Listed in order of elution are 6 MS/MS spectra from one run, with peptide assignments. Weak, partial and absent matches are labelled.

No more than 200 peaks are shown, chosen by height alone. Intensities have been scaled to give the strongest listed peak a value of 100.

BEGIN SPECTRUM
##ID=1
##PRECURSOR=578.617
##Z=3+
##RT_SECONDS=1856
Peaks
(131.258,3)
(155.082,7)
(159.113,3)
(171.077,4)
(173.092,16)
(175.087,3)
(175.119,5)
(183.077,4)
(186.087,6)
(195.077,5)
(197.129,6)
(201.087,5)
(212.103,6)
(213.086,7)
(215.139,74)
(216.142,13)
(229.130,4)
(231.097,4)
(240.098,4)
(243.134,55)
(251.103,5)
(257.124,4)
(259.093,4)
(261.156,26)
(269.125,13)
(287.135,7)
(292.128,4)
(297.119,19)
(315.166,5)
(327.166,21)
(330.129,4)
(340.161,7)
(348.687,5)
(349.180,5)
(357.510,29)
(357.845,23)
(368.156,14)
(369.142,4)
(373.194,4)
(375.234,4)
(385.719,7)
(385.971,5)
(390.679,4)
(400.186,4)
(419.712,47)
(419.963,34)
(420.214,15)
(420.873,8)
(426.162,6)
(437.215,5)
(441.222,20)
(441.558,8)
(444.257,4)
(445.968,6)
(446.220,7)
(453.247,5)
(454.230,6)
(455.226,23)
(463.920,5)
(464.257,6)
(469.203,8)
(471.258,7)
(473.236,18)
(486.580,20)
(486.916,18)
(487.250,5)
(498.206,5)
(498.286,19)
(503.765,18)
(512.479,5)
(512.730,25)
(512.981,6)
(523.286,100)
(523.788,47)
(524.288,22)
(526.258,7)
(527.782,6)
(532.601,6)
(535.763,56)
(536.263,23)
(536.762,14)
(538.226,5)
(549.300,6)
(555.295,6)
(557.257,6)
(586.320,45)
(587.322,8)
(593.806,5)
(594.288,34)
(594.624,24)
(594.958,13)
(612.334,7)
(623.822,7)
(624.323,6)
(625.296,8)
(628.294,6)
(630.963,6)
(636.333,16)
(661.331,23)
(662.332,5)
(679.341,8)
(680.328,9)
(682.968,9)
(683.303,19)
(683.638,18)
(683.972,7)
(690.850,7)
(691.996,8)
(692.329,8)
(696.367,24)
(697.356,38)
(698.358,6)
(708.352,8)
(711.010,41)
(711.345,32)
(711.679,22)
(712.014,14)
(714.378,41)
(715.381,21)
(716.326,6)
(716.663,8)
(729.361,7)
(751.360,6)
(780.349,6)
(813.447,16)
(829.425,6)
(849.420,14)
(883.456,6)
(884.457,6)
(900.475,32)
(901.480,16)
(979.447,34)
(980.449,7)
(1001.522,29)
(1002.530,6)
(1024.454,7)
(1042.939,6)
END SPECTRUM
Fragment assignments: no ion series assigned
Candidates: no peptide assigned

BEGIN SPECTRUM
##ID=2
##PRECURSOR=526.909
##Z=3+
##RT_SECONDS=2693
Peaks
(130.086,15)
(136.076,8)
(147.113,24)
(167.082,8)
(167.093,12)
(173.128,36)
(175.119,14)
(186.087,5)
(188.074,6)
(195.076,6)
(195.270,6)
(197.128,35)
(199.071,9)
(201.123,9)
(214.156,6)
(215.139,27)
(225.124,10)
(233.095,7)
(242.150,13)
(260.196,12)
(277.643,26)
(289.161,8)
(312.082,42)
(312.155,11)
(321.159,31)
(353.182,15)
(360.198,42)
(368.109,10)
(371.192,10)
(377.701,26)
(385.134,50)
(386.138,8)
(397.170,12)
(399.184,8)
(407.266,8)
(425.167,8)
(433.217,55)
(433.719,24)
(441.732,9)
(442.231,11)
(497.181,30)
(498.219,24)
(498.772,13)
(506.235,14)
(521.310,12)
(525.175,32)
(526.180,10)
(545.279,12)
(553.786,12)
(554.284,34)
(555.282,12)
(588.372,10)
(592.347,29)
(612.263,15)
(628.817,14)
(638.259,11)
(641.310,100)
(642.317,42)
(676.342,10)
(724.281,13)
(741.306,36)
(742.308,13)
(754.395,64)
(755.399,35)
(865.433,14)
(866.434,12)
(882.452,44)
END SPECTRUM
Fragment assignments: no ion series assigned
Candidates: none found

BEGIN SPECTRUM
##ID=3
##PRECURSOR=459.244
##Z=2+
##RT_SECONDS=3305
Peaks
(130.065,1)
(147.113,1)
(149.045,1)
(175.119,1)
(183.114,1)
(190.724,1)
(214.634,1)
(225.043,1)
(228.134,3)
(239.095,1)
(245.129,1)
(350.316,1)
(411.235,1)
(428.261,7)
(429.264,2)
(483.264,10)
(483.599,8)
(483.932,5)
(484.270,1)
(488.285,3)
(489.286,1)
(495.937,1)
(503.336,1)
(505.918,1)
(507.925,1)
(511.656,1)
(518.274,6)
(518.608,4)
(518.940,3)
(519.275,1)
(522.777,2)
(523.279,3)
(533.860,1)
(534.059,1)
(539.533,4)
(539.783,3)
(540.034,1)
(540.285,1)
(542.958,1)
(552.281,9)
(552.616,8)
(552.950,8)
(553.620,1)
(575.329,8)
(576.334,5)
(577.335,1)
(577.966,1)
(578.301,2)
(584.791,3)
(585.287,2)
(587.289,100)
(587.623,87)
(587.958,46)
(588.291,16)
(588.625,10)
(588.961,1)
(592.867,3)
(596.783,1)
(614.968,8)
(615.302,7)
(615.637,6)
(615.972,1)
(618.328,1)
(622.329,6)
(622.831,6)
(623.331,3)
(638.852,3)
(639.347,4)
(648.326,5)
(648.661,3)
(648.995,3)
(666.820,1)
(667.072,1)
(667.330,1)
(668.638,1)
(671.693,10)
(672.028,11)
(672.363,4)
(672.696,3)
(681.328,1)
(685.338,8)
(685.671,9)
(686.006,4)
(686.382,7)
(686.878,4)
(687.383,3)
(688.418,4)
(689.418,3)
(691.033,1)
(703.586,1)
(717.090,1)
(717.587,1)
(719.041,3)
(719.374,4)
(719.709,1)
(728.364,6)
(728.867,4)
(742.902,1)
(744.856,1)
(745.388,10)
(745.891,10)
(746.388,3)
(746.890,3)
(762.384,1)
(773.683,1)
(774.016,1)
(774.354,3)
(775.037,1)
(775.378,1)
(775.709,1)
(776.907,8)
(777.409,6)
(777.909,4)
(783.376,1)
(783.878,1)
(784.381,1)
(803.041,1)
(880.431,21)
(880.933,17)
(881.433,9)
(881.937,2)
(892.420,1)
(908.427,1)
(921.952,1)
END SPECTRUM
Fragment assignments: no ion series assigned
Candidates: no confident match
Part of the spectrum fits: AGVIFPVGR/2 at m/z 458.27, with 175.119 [y1] | 228.134 [b3] | 428.261 [y4] | 488.285 [b5] | 575.329 [y5] | 688.418 [y6]

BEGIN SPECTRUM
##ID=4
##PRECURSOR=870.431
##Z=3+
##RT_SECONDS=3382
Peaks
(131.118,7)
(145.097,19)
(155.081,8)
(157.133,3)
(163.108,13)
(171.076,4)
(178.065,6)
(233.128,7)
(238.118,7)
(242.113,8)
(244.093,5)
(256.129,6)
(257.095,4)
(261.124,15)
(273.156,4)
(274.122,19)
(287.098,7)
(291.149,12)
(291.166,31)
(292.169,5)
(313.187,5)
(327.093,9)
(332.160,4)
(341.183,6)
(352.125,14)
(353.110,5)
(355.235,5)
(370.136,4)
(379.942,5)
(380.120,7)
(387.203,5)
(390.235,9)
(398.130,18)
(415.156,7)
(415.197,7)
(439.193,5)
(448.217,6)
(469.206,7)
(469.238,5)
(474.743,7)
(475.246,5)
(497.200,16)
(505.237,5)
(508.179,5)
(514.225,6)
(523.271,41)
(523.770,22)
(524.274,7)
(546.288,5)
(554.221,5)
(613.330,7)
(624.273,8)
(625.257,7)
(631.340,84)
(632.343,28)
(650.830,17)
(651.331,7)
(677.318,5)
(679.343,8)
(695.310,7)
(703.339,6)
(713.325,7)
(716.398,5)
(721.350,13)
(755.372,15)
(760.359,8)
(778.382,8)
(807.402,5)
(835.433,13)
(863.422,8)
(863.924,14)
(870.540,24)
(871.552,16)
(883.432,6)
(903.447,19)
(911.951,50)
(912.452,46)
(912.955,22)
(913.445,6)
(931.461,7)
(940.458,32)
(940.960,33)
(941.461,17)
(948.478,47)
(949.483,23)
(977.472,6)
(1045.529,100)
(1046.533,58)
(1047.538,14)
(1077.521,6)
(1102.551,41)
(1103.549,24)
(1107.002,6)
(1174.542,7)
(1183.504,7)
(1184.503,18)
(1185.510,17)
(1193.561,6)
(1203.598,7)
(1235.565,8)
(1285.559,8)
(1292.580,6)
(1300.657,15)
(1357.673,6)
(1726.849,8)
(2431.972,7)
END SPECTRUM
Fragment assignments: no ion series assigned
Candidates: no reliable match

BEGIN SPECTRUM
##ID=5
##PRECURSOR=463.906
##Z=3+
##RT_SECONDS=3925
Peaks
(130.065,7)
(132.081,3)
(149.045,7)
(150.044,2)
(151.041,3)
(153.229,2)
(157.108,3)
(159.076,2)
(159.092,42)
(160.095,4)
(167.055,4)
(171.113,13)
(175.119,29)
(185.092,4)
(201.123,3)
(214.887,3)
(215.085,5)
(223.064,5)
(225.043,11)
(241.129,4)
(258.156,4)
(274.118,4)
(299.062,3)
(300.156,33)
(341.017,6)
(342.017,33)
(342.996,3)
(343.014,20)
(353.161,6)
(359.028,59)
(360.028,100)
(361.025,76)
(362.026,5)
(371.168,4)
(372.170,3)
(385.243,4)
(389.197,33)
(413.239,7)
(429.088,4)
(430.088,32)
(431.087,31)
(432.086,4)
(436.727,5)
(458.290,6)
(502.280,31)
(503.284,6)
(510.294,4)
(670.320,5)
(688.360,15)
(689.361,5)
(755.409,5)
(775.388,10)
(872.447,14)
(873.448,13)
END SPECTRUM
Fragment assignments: no ion series assigned
Candidates: unknown

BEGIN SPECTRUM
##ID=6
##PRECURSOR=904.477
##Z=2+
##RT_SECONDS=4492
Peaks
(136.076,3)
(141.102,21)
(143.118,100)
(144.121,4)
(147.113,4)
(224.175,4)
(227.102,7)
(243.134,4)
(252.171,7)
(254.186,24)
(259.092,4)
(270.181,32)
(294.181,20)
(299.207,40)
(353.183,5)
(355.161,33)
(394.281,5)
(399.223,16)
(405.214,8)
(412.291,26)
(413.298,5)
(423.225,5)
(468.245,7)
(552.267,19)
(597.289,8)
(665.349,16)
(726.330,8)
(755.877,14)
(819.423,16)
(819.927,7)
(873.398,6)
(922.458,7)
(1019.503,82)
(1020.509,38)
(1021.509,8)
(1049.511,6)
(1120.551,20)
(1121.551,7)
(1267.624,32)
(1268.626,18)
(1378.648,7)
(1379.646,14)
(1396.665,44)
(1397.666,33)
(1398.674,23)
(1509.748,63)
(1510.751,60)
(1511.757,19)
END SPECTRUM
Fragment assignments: no ion series assigned
Candidates: none found

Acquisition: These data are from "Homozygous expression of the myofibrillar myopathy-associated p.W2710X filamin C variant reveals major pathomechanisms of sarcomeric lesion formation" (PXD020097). The sample derives from Mus musculus. The study examines homozygous knock-in mice carrying the myofibrillar myopathy-associated filamin C p.W2711X truncation to uncover mechanisms of sarcomeric lesion formation. Type I and type II fibers were laser-microdissected from soleus muscle of homozygous and wild-type mice and compared by label-free spectral-counting proteomics. Sample details: material: soleus muscle fiber sarcoplasm, laser-microdissected; extract: tryptic digest. Protein digestion was performed with trypsin. Mass spectrometer: Q Exactive.